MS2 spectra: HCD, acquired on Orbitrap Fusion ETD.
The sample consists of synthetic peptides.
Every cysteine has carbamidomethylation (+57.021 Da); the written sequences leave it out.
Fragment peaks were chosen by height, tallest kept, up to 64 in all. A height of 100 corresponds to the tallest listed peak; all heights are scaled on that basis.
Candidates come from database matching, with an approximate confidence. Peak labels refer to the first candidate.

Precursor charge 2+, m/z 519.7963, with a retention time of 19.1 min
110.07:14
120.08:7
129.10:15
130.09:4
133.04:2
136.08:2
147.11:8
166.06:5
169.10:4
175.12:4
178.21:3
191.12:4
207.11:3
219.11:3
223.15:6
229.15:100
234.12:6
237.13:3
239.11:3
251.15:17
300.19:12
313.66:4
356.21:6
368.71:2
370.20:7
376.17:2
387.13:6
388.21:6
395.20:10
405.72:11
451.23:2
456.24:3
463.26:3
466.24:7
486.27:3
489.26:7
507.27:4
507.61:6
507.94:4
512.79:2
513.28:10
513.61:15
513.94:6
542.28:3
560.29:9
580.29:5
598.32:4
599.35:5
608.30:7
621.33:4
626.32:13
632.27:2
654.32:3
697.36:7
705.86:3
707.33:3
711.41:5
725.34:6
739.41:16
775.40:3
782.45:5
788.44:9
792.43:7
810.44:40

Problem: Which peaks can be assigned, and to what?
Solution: 229.15 [y2], 300.19 [y3], 788.44 [y7], 463.26 [y8^2], 251.15 [b2], 388.21 [b3], 489.26 [b4], 626.32 [b5], 313.66 [b5^2], 739.41 [b6], 370.20 [b6^2], 810.44 [b7], 405.72 [b7^2], 608.30 [b5-H2O], 792.43 [b7-H2O], 223.15 [a2], 598.32 [a5], 711.41 [a6], 782.45 [a7], 169.10 [int. AP], 239.11 [int. HT], 376.17 [int. HHT], 110.07 [imm H]

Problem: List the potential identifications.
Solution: LHHTHIAPL, probability 99%

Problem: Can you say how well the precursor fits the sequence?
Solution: Calculated m/z: 519.7958; error: +1.0 ppm.

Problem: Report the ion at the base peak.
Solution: For m/z 229.15, the assignment is y2: the last 2 residues (PL), charge 1+.

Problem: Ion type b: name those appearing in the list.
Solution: b2, b3, b4, b5, b6 and b7.

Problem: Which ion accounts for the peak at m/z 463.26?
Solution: m/z 463.26 is assigned as y8^2, that is, the last 8 residues (HHTHIAPL), charge 2+.